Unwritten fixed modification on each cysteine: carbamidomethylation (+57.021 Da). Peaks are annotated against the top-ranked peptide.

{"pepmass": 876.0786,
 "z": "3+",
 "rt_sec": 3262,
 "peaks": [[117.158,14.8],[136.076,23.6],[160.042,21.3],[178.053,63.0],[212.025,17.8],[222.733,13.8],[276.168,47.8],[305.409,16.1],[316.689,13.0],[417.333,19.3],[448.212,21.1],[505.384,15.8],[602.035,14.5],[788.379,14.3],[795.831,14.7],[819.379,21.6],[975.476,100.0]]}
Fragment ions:
  276.168 y_2 +TR
  448.212 y_4 +GD
  819.379 y_7 +EEL
  975.476 y_9 +GV
  136.076 imm. Y
Putative peptide: LTTPTAEELGYCDSIGVEELGDTR (confidence 0.60)
Precursor neutral mass: 2625.214 Da

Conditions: The sample was digested using trypsin. Data were collected with HCD fragmentation on Q Exactive.